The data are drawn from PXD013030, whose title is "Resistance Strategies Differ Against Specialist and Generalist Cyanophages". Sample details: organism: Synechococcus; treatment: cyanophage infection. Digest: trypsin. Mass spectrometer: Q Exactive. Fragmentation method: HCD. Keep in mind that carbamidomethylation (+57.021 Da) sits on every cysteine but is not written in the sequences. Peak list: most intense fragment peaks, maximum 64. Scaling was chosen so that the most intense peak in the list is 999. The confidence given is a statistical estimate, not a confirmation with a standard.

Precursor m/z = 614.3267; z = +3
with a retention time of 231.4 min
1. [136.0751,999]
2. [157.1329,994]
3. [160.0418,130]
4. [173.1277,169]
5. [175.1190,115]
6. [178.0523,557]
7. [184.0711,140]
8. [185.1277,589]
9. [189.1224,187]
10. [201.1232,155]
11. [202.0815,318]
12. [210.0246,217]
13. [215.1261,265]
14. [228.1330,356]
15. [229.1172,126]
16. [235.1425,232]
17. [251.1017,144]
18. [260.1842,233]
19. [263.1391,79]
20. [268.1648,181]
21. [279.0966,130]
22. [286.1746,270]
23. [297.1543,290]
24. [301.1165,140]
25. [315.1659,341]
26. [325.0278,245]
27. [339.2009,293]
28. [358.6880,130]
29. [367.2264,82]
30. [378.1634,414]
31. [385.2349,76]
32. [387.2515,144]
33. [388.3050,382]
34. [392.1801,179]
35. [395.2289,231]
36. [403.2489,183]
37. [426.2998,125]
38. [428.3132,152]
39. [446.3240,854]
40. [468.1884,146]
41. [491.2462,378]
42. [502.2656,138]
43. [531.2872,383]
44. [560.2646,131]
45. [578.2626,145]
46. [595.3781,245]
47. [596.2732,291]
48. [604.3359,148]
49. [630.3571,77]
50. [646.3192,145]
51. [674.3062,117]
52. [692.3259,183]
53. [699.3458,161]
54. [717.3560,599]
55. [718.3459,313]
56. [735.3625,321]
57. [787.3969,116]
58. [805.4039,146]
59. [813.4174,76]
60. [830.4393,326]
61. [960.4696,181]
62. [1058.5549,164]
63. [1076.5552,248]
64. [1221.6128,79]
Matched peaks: [(136.0751, "immonium Y"), (157.1329, "a2"), (717.3560, "b7-H2O"), (185.1277, "b2"), (378.1634, "int DYV"), (491.2462, "int LDYV"), (315.1659, "int INS"), (830.4393, "b8-H2O"), (735.3625, "b7"), (339.2009, "b4-H2O"), (297.1543, "int INS-H2O"), (286.1746, "b3"), (1076.5552, "b10"), (189.1224, "y2"), (268.1648, "b3-H2O"), (392.1801, "int LDY"), (1058.5549, "b10-H2O"), (502.2656, "b5-H2O"), (1221.6128, "b11-H2O")]
Top candidate: ALTAYNTLLDYVINSLG
Reliability: highly likely
Elemental formula: C84H133N19O27
Monoisotopic mass: 1839.9618 Da
Error: -1.9 ppm
Share of listed intensity explained: 43%
Cleavages seen: 5 of 16